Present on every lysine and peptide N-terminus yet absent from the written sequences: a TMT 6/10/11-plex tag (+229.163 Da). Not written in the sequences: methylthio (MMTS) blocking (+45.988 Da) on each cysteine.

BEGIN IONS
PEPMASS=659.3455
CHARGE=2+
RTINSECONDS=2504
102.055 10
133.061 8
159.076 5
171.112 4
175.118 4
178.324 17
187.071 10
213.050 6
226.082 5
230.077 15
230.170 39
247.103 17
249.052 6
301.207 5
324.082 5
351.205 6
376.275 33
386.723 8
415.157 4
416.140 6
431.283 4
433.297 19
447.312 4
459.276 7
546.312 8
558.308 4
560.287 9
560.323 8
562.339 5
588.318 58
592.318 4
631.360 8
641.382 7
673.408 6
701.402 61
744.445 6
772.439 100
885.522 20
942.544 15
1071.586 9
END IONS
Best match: ASAELALGENN (confidence 99%)
PTMs: only the fixed ones | Calculated mass: 1316.6775 Da | Matched intensity: 73% | Backbone bonds with an ion: 9 of 10 | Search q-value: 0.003 | Source protein: Aspartate aminotransferase, mitochondrial (Got2, P05202) | Species: Mus musculus | Cleavage: one end was not made by the enzyme
Matched peaks: 772.439 b6 | 701.402 b5 | 588.318 b4 | 230.170 intact tag | 885.522 b7 | 247.103 y2 | 942.544 b8 | 230.077 y2-NH3 | 187.071 GE internal | 102.055 E immonium | 1071.586 b9 | 133.061 y1 | 560.323 a4 | 459.276 b3 | 744.445 a6 | 673.408 a5 | 416.140 y4-NH3 | 159.076 SA internal | 301.207 b1 | 415.157 y4-H2O | 431.283 a3 | 171.112 LG internal

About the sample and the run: The sample was prepared from Mus musculus. The sample: strain: C57BL/6J; material: quadriceps muscle; extract: TiO2 phosphopeptide enrichment (acetyl-lysine flow-through); sex: female; mixed groups: young, aged, aged + Corylin, pooled reference. The digesting enzyme was trypsin. Which instrument? Orbitrap Fusion Lumos.